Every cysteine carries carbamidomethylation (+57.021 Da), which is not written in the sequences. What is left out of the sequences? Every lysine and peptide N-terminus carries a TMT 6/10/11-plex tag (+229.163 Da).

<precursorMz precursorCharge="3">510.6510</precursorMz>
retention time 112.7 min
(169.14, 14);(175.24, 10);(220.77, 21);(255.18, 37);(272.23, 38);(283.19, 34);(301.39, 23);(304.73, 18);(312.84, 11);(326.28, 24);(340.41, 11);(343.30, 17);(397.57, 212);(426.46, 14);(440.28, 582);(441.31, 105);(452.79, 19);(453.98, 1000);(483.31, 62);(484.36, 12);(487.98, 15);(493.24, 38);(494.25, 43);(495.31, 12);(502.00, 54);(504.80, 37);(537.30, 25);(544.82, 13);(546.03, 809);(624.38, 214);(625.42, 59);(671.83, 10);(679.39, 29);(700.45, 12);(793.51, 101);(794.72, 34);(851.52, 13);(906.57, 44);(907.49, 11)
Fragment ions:
- 453.98: b7++
- 546.03: b9++
- 440.28: y4
- 624.38: y6
- 397.57: b6++
- 441.31: y4 M+1
- 793.51: b6
- 483.31: a3
- 625.42: y6 M+1
- 906.57: b7
- 494.25: y5-NH3
- 272.23: y2
- 504.80: prec-H2O+++
- 255.18: y2-NH3
- 679.39: b5
- 326.28: y3-NH3
- 301.39: b1
- 220.77: y4++
- 851.52: y8
- 495.31: y5-NH3 M+1
- 907.49: b7 M+1
Best hit: APIPANLLAPAPR
Match probability: 99%
PTMs: only the fixed ones; Calculated mass: 1528.9292 Da; Error: +1.3 ppm; Share of listed intensity explained: 91%; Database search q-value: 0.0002; Measured neutral mass: 1528.931 Da; Stretches of unproven order: P2-A5, L8-A9, P10-A11, P12-R13

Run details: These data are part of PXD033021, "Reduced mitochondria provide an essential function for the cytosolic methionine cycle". Sample source (organism): Paratrimastix pyriformis. Experimental condition: material: cells; tmt channels: differential centrifugation subcellular fractions (LOPIT). Cleavage enzyme: trypsin. Acquisition: CID on Orbitrap Fusion. Low-resolution MS/MS; allow 0.5 m/z on fragment masses.